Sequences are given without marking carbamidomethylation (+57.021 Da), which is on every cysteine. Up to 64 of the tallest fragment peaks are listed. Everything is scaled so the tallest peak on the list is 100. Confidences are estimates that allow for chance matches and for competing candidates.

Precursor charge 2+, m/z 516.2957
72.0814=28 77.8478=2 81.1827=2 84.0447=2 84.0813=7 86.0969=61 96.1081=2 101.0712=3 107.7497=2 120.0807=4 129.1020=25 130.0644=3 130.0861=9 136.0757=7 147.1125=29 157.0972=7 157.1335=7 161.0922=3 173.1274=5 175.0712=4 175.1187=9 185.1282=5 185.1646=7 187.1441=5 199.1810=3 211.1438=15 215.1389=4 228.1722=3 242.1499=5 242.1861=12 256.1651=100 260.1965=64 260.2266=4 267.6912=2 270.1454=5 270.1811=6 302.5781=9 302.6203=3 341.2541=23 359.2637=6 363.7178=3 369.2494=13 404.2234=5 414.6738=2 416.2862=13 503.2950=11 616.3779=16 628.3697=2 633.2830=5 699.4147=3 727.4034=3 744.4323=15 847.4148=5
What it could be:
- SSIQLVQTR - confident
Modified residues: none
Taxon: Aspergillus brasiliensis
Assigned peaks:
  86.10 imm. L/I
  72.08 imm. V
  616.38 y5
  744.43 y6
  503.30 y4
  175.12 y1
  404.22 y3
  270.15 b3-H2O
  175.07 b2
  101.07 imm. Q
  363.72 y6-H2O^2+
  727.40 y6-NH3
  84.04 imm. Q-NH3
  628.37 b6

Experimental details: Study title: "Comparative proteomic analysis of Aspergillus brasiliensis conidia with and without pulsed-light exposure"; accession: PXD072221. The sample is from Aspergillus brasiliensis CBS 101740. Conditions of this sample: strain: CBS 101740; material: conidia; treatment: untreated control; dose: 0 J/cm2. Enzyme used for proteolysis: trypsin. Spectra were acquired on Q Exactive HF.